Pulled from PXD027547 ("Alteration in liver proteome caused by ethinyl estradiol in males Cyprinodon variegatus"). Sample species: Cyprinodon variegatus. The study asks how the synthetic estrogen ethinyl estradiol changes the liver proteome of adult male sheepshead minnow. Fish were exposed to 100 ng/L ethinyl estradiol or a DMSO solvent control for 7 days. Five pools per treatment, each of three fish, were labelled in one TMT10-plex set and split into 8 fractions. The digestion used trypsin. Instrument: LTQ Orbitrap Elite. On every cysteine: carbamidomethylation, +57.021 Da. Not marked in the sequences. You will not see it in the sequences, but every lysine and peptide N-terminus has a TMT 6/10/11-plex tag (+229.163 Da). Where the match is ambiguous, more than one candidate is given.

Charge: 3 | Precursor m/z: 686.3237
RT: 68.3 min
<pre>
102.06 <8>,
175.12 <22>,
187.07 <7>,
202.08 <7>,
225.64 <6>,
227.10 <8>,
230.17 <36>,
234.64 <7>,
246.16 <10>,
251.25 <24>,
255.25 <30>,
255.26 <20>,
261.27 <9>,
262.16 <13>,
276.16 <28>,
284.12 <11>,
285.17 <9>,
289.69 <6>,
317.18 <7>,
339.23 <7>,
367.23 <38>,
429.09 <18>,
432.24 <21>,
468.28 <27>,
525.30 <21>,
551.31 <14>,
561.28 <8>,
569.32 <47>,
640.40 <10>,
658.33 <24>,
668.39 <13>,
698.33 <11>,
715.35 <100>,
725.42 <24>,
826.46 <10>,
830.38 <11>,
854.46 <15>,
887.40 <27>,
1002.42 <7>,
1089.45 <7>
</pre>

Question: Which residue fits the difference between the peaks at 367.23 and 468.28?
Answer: It works out to 101.05, which fits threonine (T) (residue mass 101.05).

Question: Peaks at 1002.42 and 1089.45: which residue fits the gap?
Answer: The spacing comes out at 87.03. That corresponds to serine (S), residue mass 87.03.

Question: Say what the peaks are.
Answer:
mz,ion
715.35,y6
569.32,b3
367.23,b1
230.17,whole tag
276.16,b3-H2O++
887.40,y8
468.28,b2
725.42,b5
658.33,y5
175.12,y1
432.24,y3
854.46,b6
551.31,b3-H2O
668.39,b4
698.33,y6-NH3
830.38,y7
284.12,int GPE
640.40,a4
246.16,y2
826.46,a6
285.17,b3++
227.10,int PE
102.06,Imm-E
561.28,y4
234.64,b2++
339.23,a1
187.07,int GE
1089.45,y10
1002.42,y9
202.08,int NS
225.64,b2-H2O++

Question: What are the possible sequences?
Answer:
- HTTVGENSDGN(deam)GPEWAR | secure, 99%

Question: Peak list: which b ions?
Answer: b1, b2, b3, b4, b5 and b6.